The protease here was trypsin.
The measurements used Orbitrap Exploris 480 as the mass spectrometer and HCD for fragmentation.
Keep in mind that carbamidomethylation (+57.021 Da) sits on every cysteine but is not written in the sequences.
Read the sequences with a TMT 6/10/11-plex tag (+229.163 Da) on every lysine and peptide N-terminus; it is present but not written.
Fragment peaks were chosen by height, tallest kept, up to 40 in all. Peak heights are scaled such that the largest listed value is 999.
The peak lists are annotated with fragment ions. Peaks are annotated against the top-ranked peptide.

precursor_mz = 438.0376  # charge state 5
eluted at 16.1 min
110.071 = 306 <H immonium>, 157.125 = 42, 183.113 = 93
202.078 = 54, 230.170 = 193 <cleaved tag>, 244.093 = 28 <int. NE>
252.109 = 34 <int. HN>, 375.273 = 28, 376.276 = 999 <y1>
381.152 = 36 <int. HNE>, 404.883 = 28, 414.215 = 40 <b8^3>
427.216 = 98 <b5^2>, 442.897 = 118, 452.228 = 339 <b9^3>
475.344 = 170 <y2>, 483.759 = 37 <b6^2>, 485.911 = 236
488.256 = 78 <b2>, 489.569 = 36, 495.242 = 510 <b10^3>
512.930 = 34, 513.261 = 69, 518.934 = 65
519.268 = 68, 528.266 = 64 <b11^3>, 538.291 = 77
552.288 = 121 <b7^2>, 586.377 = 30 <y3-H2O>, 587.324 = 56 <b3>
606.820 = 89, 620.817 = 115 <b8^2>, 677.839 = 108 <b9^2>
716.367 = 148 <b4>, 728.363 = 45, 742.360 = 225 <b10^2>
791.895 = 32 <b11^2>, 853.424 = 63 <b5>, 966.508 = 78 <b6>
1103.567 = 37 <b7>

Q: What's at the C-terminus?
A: Lysine (K)

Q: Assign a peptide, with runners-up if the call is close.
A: EEVEHLHHNEVEVK
Reliability: 99%
Alternatives: none found

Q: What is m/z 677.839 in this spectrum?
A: The ion observed at m/z 677.839 is b9^2. It represents the first 9 residues (EEVEHLHHN), charge 2+.

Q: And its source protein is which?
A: Trigger factor (EG352_10870, A0AAD0YSS9, Chryseobacterium indologenes), residues 231 to 244 (not unique: other genes encoding it, 3).